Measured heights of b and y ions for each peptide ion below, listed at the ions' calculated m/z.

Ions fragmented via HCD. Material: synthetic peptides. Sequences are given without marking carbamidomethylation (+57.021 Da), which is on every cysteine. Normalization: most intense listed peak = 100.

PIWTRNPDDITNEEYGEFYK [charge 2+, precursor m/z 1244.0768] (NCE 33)
```
147.113,58 [y1];
211.144,100 [b2];
310.176,42 [y2];
457.245,22 [y3];
643.309,34 [y5];
806.372,23 [y6];
935.415,27 [y7];
1064.457,19 [y8]
```

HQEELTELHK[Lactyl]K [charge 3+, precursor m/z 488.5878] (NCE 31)
```
147.113,100 [y1];
242.648,2 [y3^2];
266.125,6 [b2];
299.190,11 [y4^2];
319.151,1 [b5^2];
347.229,13 [y2];
369.674,2 [b6^2];
395.167,8 [b3];
414.235,5 [y6^2];
484.288,20 [y3];
524.210,17 [b4];
597.372,11 [y4];
599.819,3 [y9^2];
637.294,14 [b5];
659.325,1 [b10^2];
663.849,1 [y10^2];
726.414,10 [y5];
738.342,7 [b6];
827.462,7 [y6];
867.384,12 [b7];
940.546,1 [y7]
```

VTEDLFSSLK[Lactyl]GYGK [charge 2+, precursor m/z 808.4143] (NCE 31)
```
147.113,78 [y1];
201.123,100 [b2];
204.134,41 [y2];
330.166,64 [b3];
367.198,20 [y3];
424.219,79 [y4];
445.193,46 [b4];
456.245,27 [y8^2];
558.277,22 [b5];
624.335,64 [y5];
705.345,3 [b6];
737.419,26 [y6];
824.451,43 [y7];
911.483,94 [y8];
1058.552,90 [y9];
1171.636,16 [y10];
1286.663,14 [y11];
1415.705,35 [y12];
1516.753,1 [y13]
```

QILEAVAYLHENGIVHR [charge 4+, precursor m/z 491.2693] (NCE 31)
```
156.593,4 [y2^2];
175.119,38 [y1];
206.127,5 [y3^2];
242.150,21 [b2];
291.180,5 [y5^2];
312.178,26 [y2];
321.170,15 [y8^3];
355.234,5 [b3];
358.865,6 [y9^3];
411.246,47 [y3];
412.722,2 [y7^2];
413.219,14 [y10^3];
436.898,6 [y11^3];
481.252,65 [y8^2];
484.277,6 [b4];
493.600,3 [y13^3];
524.330,4 [y4];
537.794,32 [y9^2];
555.314,11 [b5];
581.352,6 [y5];
619.325,39 [y10^2];
654.382,2 [b6];
654.844,100 [y11^2];
695.395,13 [y6];
704.378,23 [y12^2];
719.870,1 [b13^2];
739.897,14 [y13^2];
776.412,1 [b14^2];
804.418,15 [y14^2];
824.437,49 [y7];
888.483,10 [b8];
961.496,19 [y8];
1074.580,2 [y9]
```

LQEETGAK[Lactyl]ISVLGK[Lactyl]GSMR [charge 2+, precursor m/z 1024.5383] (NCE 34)
```
175.119,26 [y1];
242.150,44 [b2];
371.193,12 [b3];
393.191,6 [y3];
450.213,19 [y4];
650.329,11 [y5];
707.350,49 [y6];
820.435,39 [y7];
919.503,12 [y8];
1006.535,100 [y9];
1119.619,69 [y10];
1319.735,45 [y11];
1390.772,16 [y12];
1447.794,47 [y13];
1548.841,27 [y14];
1677.884,9 [y15];
1806.927,14 [y16]
```